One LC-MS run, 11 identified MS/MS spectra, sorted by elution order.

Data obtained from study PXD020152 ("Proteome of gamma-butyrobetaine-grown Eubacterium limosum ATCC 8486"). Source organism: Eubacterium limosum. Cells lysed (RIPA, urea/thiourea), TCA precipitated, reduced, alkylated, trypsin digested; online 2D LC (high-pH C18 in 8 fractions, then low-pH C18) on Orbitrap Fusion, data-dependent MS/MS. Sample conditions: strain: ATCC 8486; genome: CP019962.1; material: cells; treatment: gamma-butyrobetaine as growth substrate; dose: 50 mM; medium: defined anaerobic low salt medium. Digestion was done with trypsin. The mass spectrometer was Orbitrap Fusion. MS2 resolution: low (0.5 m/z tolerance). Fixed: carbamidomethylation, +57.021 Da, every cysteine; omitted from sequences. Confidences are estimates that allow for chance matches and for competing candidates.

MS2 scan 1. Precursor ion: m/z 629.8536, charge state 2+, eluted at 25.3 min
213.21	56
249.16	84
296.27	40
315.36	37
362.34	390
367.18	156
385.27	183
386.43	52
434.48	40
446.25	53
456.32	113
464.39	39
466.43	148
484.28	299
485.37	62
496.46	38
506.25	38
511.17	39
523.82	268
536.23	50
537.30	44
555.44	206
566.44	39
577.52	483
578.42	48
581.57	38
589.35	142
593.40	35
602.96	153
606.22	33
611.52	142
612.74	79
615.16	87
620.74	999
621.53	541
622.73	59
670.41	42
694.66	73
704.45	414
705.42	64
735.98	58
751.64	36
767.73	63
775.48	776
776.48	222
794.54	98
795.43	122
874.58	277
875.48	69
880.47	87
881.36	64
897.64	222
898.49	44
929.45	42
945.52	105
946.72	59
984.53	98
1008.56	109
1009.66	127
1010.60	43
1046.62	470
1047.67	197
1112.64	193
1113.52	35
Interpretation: LVTAVADNLSQK - 99%
Fragment annotation: precursor-H2O^2 (620.74); y7 (775.48); y10 (1046.62); y6 (704.45); y3 (362.34); b5 (484.28); y8 (874.58); y10^2 (523.82); y7 M+1 (776.48); b9 (897.64); b6 (555.44); y10 M+1 (1047.67); b11 (1112.64); b4 (385.27); b4-H2O (367.18); b5-H2O (466.43); y5 (589.35); a5 (456.32); y9 (945.52); b10 (984.53); b9-NH3 (880.47); y8 M+1 (875.48); y6 M+1 (705.42); b5 M+1 (485.37); y9 M+1 (946.72); b2 (213.21); b4 M+1 (386.43); b9 M+1 (898.49); b7 (670.41); b3-H2O (296.27); b11 M+1 (1113.52)

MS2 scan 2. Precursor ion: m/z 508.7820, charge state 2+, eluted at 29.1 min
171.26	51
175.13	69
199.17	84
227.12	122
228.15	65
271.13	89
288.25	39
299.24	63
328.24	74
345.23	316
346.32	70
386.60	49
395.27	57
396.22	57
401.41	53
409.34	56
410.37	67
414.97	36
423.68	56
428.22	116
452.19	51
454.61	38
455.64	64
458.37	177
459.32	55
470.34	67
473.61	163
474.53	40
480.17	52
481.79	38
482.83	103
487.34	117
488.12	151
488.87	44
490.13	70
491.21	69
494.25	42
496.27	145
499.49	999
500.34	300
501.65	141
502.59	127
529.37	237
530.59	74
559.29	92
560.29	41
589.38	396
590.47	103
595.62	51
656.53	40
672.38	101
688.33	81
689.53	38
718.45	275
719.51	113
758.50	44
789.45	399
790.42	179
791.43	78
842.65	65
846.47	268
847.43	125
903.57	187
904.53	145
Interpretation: IGGAEMLGLR - 99%
Fragment annotation: precursor-H2O^2 (499.49); y7 (789.45); y5 (589.38); y3 (345.23); y6 (718.45); y8 (846.47); y9 (903.57); y7 M+1 (790.42); y4 (458.37); y8 M+1 (847.43); b5 (428.22); y6 M+1 (719.51); y5 M+1 (590.47); b7 (672.38); b6 (559.29); a4 or y2-NH3 (271.13); y3-NH3 (328.24); y1 (175.13); b3 (228.15); b4 (299.24); y7^2 (395.27); y4 M+1 (459.32); b2 (171.26); b6 M+1 (560.29); y2 (288.25)

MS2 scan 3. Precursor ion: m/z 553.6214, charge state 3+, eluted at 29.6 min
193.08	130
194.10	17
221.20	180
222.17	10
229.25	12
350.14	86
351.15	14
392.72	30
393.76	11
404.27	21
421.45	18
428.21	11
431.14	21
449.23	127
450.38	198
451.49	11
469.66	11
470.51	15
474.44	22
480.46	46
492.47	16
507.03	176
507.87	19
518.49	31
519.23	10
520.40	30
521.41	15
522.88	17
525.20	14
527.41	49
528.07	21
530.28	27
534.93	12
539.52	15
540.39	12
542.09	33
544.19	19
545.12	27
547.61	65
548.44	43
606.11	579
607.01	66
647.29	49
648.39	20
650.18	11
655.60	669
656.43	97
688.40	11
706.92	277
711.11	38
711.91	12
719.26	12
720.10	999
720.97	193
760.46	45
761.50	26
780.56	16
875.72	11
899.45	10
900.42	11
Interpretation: GYEVVVLDNLSTGHR - 99%
Fragment annotation: y13^2 (720.10); y12^2 (655.60); y11^2 (606.11); y8^2 (450.38); b2 (221.20); y9^2 (507.03); a2 (193.08); b4 (449.23); b3 (350.14); b6 (647.29); y13^3 (480.46); b7 (760.46); y7^2 (392.72); a5 (520.40); b5-H2O (530.28); b7 M+1 (761.50); b4-H2O (431.14); b6 M+1 (648.39); b3 M+1 (351.15)

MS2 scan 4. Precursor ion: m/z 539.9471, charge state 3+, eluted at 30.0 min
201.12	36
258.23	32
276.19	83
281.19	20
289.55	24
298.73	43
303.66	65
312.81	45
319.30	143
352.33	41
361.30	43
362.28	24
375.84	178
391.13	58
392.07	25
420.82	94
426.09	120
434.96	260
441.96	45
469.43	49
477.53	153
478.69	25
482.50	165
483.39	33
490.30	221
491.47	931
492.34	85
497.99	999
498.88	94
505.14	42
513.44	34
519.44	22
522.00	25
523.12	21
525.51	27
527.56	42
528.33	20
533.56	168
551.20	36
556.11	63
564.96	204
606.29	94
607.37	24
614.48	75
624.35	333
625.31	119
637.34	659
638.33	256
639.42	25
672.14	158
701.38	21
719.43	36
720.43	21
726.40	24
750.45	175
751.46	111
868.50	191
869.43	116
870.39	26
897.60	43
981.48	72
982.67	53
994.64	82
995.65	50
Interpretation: TGQHTVPFIFVDEK - 99%
Fragment annotation: y8^2 (497.99); b9^2 (491.47); y5 (637.34); b6 (624.35); b8^2 (434.96); y5 M+1 (638.33); y4 (490.30); b10^2 (564.96); b8 (868.50); y6^2 (375.84); y6 (750.45); b9-H2O^2 (482.50); b12^2 (672.14); y5^2 (319.30); b6 M+1 (625.31); b8 M+1 (869.43); y6 M+1 (751.46); b6-H2O (606.29); y2 (276.19); y8 (994.64); b11^2 (614.48); b9 (981.48); y3 (391.13); b9 M+1 (982.67); y8 M+1 (995.65); y7 (897.60); b7^2 (361.30); y2-H2O (258.23)

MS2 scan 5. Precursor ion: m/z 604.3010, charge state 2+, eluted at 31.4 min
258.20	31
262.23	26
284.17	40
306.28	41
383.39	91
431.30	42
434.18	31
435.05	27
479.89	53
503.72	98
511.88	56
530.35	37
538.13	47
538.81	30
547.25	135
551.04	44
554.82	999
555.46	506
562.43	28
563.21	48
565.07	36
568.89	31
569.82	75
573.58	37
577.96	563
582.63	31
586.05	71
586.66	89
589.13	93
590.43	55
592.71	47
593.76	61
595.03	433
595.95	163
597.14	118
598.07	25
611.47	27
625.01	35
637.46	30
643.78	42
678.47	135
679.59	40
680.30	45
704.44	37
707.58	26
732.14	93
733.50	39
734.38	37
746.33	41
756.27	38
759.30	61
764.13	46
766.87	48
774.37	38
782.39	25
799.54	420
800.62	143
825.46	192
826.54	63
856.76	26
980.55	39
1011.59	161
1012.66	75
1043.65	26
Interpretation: VPGEFMLQMR - 99%
Fragment annotation: y9^2 (554.82); precursor-H2O^2 (595.03); y6 (825.46); y8 (1011.59); y4 (547.25); y5 (678.47); b4 (383.39); y8 M+1 (1012.66); y6 M+1 (826.54); y2 (306.28); y5 M+1 (679.59)

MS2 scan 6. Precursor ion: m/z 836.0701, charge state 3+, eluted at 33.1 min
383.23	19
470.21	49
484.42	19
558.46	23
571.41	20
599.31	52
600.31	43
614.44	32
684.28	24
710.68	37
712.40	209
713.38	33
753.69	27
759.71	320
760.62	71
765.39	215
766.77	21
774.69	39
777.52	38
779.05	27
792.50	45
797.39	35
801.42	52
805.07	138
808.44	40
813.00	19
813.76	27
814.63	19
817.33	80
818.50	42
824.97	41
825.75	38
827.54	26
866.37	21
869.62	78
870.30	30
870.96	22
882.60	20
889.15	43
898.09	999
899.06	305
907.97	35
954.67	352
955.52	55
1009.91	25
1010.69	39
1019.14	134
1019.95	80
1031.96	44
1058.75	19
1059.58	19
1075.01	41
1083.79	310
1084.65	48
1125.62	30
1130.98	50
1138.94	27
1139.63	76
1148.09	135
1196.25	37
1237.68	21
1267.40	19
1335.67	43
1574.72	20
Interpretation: VIQEELGEGDVIDEIEDYRER - 90%
Fragment annotation: y15^2 (898.09); y16^2 (954.67); y19-H2O^3 or y19-NH3^3 (759.71); y18^2 (1083.79); y19^3 (765.39); b6 (712.40); y13^2 (805.07); y17^2 (1019.14); y14^2 (869.62); b5 (599.31); b4 (470.21); b6 M+1 (713.38)

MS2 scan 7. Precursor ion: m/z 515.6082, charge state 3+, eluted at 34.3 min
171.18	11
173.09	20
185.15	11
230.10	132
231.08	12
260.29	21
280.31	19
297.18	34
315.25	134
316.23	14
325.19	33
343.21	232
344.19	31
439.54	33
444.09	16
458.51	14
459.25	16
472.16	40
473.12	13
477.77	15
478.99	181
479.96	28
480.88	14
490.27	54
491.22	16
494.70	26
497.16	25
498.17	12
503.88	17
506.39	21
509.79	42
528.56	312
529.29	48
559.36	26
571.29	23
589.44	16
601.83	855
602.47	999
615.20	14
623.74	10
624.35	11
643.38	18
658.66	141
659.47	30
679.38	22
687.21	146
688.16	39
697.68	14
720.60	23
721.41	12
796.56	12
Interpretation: DGGLFVPSFIHDIK - 90%
Fragment annotation: y10^2 (601.83); y9^2 (528.56); b4 (343.21); y8^2 (478.99); y12^2 (687.21); y11^2 (658.66); a4 (315.25); b3 (230.10); b5 (490.27); precursor-H2O^3 (509.79); b5-H2O (472.16); b4-H2O (325.19); b6-H2O (571.29); y2 (260.29); b5 M+1 (491.22); b5-H2O M+1 (473.12)

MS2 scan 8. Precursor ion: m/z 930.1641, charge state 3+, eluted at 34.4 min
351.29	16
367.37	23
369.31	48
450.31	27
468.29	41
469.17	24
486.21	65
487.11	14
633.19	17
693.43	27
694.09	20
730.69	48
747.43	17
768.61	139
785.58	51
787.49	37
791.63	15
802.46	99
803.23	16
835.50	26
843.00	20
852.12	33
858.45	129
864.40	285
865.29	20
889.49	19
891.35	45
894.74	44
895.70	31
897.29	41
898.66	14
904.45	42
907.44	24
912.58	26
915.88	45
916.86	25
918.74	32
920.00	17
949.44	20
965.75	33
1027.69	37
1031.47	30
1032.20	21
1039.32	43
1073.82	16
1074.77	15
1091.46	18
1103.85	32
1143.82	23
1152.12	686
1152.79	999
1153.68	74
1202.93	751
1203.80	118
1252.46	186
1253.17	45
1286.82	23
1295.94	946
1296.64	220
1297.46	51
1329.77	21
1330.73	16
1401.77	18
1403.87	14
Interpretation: VVSVTPEFVQENPVHVEIPEGIELK - 99%
Fragment annotation: y23^2 (1295.94); y21^2 (1202.93); y20^2 (1152.12); y23^3 (864.40); y22^2 (1252.46); y20^3 (768.61); y23-H2O^3 or y23-NH3^3 (858.45); y21^3 (802.46); b5 (486.21); y7 (785.58); y18^2 (1039.32); b5-H2O (468.29); y14^2 (787.49); y9 (1027.69); y17^2 (965.75); y15^2 (852.12); y19^2 (1103.85); b12 (1329.77); b12 M+1 (1330.73); b5 M+1 (487.11)

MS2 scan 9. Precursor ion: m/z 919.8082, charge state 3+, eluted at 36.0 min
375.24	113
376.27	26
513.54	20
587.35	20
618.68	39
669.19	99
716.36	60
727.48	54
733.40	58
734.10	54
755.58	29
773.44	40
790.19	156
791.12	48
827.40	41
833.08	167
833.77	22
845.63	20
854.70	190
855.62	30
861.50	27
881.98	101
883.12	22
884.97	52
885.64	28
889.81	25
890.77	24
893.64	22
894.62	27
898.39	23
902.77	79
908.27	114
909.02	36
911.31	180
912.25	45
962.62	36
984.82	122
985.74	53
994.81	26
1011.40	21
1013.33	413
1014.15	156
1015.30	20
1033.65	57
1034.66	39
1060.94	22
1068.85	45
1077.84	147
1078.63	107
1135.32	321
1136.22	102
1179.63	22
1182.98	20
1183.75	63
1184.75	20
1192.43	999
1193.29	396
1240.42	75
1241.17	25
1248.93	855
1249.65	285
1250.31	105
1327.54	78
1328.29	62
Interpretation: NFLNDEGFLEIETPILGKPTPEGAR - 99%
Fragment annotation: y22^2 (1192.43); y23^2 (1248.93); y19^2 (1013.33); y21^2 (1135.32); y16^2 (854.70); y17^2 (911.31); y23^3 (833.08); y15^2 or b7 (790.19); y20^2 (1077.84); y18^2 (984.82); b3 (375.24); y24^3 (881.98); y13^2 (669.19); b6-NH3 (716.36); y7 (727.48); b3 M+1 (376.27); b10 (1179.63)

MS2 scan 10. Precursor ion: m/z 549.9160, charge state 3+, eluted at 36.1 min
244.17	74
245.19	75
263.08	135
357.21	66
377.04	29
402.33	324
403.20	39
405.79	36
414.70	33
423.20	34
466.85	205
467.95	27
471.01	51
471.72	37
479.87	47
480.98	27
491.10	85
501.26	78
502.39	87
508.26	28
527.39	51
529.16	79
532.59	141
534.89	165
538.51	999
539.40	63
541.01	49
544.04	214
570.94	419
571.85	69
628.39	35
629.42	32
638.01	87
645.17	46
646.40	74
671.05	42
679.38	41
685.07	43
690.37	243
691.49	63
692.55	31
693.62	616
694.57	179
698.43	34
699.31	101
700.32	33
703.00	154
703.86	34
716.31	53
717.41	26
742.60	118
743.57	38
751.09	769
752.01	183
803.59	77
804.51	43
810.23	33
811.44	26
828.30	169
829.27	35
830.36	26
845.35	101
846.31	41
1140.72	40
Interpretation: NEIVAYIEAHMNDE - 99%
Fragment annotation: b13^2 (751.09); b12^2 (693.62); b10^2 (570.94); b7^2 (402.33); b6 (690.37); precursor-H2O^3 (544.04); b8^2 (466.85); y7-NH3 (828.30); y12^2 (703.00); y2 (263.08); y7 (845.35); y6-NH3 (699.31); b9^2 (502.39); y4-NH3 (491.10); b7 (803.59); y2-H2O (245.19); y11^2 (646.40); b2 (244.17); b3 (357.21); b6 M+1 (691.49); y6 (716.31); b5 (527.39); y8^2 (479.87); y5 (645.17); b7 M+1 (804.51); y7 M+1 (846.31); b10 (1140.72); y7-NH3 M+1 (829.27); y7^2 (423.20); y6-NH3 M+1 (700.32); y3 (377.04); y4 (508.26); y6 M+1 (717.41)

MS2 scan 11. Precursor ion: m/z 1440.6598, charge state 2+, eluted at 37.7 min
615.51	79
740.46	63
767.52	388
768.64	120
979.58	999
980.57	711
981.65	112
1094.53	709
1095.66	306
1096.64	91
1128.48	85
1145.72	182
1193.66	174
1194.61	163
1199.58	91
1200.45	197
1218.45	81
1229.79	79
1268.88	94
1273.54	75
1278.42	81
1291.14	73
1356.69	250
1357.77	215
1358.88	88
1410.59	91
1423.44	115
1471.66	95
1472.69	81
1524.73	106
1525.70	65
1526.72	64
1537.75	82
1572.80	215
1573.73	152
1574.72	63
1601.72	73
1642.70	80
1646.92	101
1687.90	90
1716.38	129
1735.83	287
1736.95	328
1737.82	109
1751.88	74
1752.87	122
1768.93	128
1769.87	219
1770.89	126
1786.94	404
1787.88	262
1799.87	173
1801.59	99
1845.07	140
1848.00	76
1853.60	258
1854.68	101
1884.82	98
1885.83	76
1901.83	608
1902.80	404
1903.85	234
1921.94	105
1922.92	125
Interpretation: SGSLNLSVSNWYTDYVDPDGMIYQR - 90%
Fragment annotation: y8 (979.58); y8 M+1 (980.57); y9 (1094.53); b17 (1901.83); b17 M+1 (1902.80); b16 (1786.94); y6 (767.52); y14 M+1 (1736.95); y9 M+1 (1095.66); y14 (1735.83); b16 M+1 (1787.88); y11 (1356.69); b16-NH3 (1769.87); y13 (1572.80); y11 M+1 (1357.77); b11 (1145.72); y10 (1193.66); y10 M+1 (1194.61); y13 M+1 (1573.73); b16-H2O (1768.93); b16-NH3 M+1 (1770.89); y15 M+1 (1922.92); y6 M+1 (768.64); b14 (1524.73); y15 (1921.94); y12 (1471.66); y21^2 (1268.88); b15 (1687.90); b11-NH3 (1128.48); y12 M+1 (1472.69); b14 M+1 (1525.70); b8-H2O (740.46)